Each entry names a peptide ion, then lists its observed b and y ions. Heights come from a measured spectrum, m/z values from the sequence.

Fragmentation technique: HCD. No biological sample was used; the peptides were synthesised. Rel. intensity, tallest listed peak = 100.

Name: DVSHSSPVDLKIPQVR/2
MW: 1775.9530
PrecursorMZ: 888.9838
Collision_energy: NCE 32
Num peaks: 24
175.119 17 y1
215.103 4 b2
439.194 33 b4
499.299 93 y4
526.226 31 b5
612.383 22 y5
613.258 21 b6
626.375 4 y11^2
669.891 7 y12^2
710.310 3 b7
738.420 22 y13^2
740.478 13 y6
781.936 24 y14^2
809.379 9 b8
831.470 10 y15^2
853.562 60 y7
924.406 19 b9
968.589 18 y8
1037.490 6 b10
1067.657 5 y9
1164.710 100 y10
1251.742 66 y11
1278.669 12 b12
1338.774 67 y12

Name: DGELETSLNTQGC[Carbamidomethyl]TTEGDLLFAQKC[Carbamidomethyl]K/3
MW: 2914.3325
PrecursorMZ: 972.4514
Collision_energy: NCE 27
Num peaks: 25
147.113 10 y1
173.056 15 b2
302.098 100 b3
307.143 17 y2
415.182 28 b4
435.238 17 y3
544.225 24 b5
634.334 30 y5
645.273 18 b6
705.358 7 y12^2
781.403 30 y6
864.408 34 y15^2
894.487 14 y7
928.438 20 y16^2
978.961 31 y17^2
1007.571 8 y8
1035.983 41 y18^2
1092.525 25 y19^2
1136.041 57 y20^2
1179.619 18 y10
1186.565 74 y21^2
1251.086 51 y22^2
1307.628 12 y23^2
1308.662 30 y11
1409.709 12 y12

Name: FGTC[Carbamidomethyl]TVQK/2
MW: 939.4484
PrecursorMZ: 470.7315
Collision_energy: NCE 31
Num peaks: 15
147.113 43 y1
205.097 65 b2
275.171 45 y2
306.145 12 b3
318.163 6 y5^2
368.687 14 y6^2
374.240 23 y3
397.197 1 y7^2
466.175 3 b4
475.287 35 y4
567.223 2 b5
635.318 45 y5
666.292 1 b6
736.366 47 y6
793.387 100 y7

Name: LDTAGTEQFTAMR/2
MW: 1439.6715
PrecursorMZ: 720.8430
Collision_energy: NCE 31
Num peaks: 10
175.119 100 y1
229.118 63 b2
330.166 31 b3
478.244 20 y4
625.313 27 y5
753.371 46 y6
882.414 86 y7
983.461 26 y8
1040.483 89 y9
1111.520 42 y10

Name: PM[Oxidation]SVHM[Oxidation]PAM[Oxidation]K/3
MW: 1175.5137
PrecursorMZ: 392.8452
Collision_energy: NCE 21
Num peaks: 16
147.113 5 y1
231.623 12 y4^2
245.095 12 b2
284.631 90 b5^2
294.148 5 y2
305.140 26 y5^2
358.149 100 b6^2
373.670 5 y6^2
431.196 12 b4
442.194 16 b8^2
462.238 85 y4
466.720 33 y8^2
515.711 13 b9^2
540.238 35 y9^2
568.255 25 b5
609.273 13 y5

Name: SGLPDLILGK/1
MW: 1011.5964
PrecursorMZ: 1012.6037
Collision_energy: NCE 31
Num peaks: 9
204.134 20 y2
258.145 16 b3
317.218 57 y3
430.302 39 y4
543.386 32 y5
583.309 100 b6
696.393 98 b7
755.466 66 y7
809.477 27 b8

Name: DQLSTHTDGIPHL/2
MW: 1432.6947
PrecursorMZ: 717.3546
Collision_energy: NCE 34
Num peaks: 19
132.102 12 y1
244.093 81 b2
269.161 56 y2
357.177 14 b3
366.214 100 y3
445.230 10 y8^2
536.319 9 y5
539.270 6 y10^2
651.346 13 y6
682.315 8 b6
752.394 9 y7
783.363 4 b7
889.453 12 y8
898.390 10 b8
955.412 33 b9
990.500 5 y9
1068.496 48 b10
1077.532 10 y10
1190.616 6 y11

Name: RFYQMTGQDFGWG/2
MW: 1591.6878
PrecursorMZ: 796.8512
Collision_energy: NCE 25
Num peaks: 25
262.119 31 y2
304.177 4 b2
319.140 14 y3
414.197 2 b6^2
466.208 6 y4
467.240 9 b3
506.737 1 b8^2
564.251 9 b9^2
581.235 1 y5
595.299 18 b4
637.785 3 b10^2
666.296 8 b11^2
709.294 2 y6
726.339 22 b5
759.335 15 b12^2
766.315 2 y7
827.387 21 b6
867.363 3 y8
884.408 7 b7
998.404 1 y9
1012.467 18 b8
1126.462 1 y10
1127.494 43 b9
1274.562 37 b10
1331.584 100 b11

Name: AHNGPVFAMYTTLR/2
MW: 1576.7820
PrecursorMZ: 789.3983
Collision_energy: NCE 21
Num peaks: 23
175.119 6 y1
209.103 97 b2
288.203 1 y2
323.146 34 b3
380.168 20 b4
389.251 3 y3
490.298 4 y4
576.289 9 b6
599.818 3 y10^2
653.362 7 y5
685.350 10 y12^2
723.357 11 b7
753.880 28 y13^2
784.402 10 y6
794.394 7 b8
855.439 16 y7
925.435 4 b9
1002.508 17 y8
1088.498 4 b10
1189.546 3 b11
1198.629 32 y10
1255.650 46 y11
1369.693 100 y12

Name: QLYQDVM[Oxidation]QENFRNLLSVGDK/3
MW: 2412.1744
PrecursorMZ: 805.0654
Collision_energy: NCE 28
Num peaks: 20
147.113 17 y1
242.150 43 b2
262.140 4 y2
319.161 21 y3
405.213 21 b3
418.230 5 y4
505.262 16 y5
618.346 9 y6
631.846 14 y11^2
648.299 3 b5
696.367 14 y12^2
747.367 3 b6
760.397 28 y13^2
833.914 51 y14^2
883.449 45 y15^2
940.962 100 y16^2
998.483 3 b16^2
1004.991 49 y17^2
1086.523 90 y18^2
1143.065 7 y19^2

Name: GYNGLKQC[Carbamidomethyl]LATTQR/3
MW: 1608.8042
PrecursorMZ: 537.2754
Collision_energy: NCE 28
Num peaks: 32
175.119 6 y1
202.616 1 y3^2
221.092 24 b2
253.140 4 y4^2
288.659 2 y5^2
303.178 5 y2
317.171 1 b6^2
335.135 5 b3
345.201 1 y6^2
381.201 3 b7^2
392.156 4 b4
404.225 22 y3
425.216 2 y7^2
461.216 8 b8^2
489.245 2 y8^2
505.273 67 y4
517.758 2 b9^2
553.293 20 y9^2
576.310 100 y5
603.800 1 b11^2
609.835 8 y10^2
633.336 3 b6
638.346 41 y11^2
689.394 16 y6
695.367 96 y12^2
718.354 2 b13^2
761.394 6 b7
849.425 10 y7
921.425 15 b8
977.483 11 y8
1034.509 2 b9
1105.578 4 y9

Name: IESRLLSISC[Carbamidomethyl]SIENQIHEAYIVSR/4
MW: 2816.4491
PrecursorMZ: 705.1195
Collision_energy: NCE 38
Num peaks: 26
175.119 38 y1
243.134 27 b2
262.151 21 y2
330.166 7 b3
356.721 10 b6^2
361.219 19 y3
474.303 11 y4
486.267 16 b4
487.756 15 y8^2
599.351 21 b5
637.367 19 y5
665.349 19 y11^2
708.404 45 y6
712.435 16 b6
729.870 20 y12^2
786.412 13 y13^2
799.467 74 b7
829.928 24 y14^2
837.446 54 y7
909.944 10 y15^2
912.551 26 b8
974.505 100 y8
999.583 16 b9
1087.589 27 y9
1215.648 10 y10
1329.691 14 y11